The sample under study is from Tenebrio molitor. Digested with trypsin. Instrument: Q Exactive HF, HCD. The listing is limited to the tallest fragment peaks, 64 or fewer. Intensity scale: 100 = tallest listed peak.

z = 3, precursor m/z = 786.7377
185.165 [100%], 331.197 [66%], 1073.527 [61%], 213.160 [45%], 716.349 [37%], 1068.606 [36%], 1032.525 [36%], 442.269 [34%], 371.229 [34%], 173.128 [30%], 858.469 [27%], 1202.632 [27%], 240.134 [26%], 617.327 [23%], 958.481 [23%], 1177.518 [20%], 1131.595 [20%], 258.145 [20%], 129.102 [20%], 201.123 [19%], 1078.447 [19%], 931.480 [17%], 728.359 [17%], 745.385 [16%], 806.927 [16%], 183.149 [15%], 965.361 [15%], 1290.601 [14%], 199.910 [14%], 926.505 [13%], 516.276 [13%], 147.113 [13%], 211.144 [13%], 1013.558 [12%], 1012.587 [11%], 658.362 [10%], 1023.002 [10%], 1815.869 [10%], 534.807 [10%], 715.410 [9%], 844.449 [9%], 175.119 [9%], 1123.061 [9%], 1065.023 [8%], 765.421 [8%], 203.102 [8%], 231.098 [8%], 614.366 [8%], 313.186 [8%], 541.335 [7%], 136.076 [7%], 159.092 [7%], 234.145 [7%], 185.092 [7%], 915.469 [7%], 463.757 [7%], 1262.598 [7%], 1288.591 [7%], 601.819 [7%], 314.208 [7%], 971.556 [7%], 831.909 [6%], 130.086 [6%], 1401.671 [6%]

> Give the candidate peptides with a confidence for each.
IVTESTDC[+57.0215]RDIPIIQTGQPSK (99%)

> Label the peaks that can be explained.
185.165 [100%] a2, 331.197 [66%] y3, 1073.527 [61%] y19(2+), 213.160 [45%] b2, 716.349 [37%] none, 1068.606 [36%] y10, 1032.525 [36%] none, 442.269 [34%] none, 371.229 [34%] none, 173.128 [30%] VT-CO internal, 858.469 [27%] y8, 1202.632 [27%] none, 240.134 [26%] none, 617.327 [23%] y6, 958.481 [23%] y17(2+), 1177.518 [20%] b10, 1131.595 [20%] none, 258.145 [20%] none, 129.102 [20%] y1-H2O, 201.123 [19%] VT internal, 1078.447 [19%] none, 931.480 [17%] none, 728.359 [17%] none, 745.385 [16%] y7, 806.927 [16%] y14(2+), 183.149 [15%] IP-CO internal, 965.361 [15%] none, 1290.601 [14%] b11, 199.910 [14%] none, 926.505 [13%] none, 516.276 [13%] y5, 147.113 [13%] y1, 211.144 [13%] IP internal, 1013.558 [12%] none, 1012.587 [11%] none, 658.362 [10%] none, 1023.002 [10%] y18(2+), 1815.869 [10%] none, 534.807 [10%] y10(2+), 715.410 [9%] none, 844.449 [9%] none, 175.119 [9%] none, 1123.061 [9%] y20(2+), 1065.023 [8%] y19-NH3(2+), 765.421 [8%] none, 203.102 [8%] TE-CO internal, 231.098 [8%] TE internal, 614.366 [8%] none, 313.186 [8%] y3-H2O, 541.335 [7%] none, 136.076 [7%] none, 159.092 [7%] none, 234.145 [7%] y2, 185.092 [7%] PS internal, 915.469 [7%] none, 463.757 [7%] none, 1262.598 [7%] a11, 1288.591 [7%] none, 601.819 [7%] none, 314.208 [7%] b3, 971.556 [7%] y9, 831.909 [6%] none, 130.086 [6%] y1-NH3, 1401.671 [6%] none